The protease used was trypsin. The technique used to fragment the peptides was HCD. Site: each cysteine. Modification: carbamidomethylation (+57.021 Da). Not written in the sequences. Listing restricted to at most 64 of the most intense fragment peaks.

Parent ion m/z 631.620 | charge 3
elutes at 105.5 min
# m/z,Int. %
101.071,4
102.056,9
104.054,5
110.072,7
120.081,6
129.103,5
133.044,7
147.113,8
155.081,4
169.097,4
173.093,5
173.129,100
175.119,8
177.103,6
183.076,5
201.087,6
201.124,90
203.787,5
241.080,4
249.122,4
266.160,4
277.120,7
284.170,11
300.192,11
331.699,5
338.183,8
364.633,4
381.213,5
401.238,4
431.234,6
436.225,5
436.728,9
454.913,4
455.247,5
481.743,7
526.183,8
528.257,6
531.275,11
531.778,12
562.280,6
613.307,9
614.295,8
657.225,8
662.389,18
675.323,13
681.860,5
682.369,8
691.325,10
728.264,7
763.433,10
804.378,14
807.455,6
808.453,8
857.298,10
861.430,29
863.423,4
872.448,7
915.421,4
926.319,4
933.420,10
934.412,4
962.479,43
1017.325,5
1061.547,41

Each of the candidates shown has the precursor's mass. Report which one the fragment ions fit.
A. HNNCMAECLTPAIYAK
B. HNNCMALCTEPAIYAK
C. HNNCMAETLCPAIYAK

Choice A (HNNCMAECLTPAIYAK).

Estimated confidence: confident, 99%
Annotated peaks:
y1 +K: 147.11
y3 +YA: 381.21
y6 +PAI: 662.39
y6++: 331.70
y7 +T: 763.43
b4: 526.18
b5 +M: 657.23
b6 +A: 728.26
b6++: 364.63
b7 +E: 857.30
b8 +C: 1017.33
y1-H2O: 129.10
y2-NH3: 201.12
y12-H2O++: 675.32
immonium E: 102.06
immonium M: 104.05
immonium H: 110.07
immonium C(cam): 133.04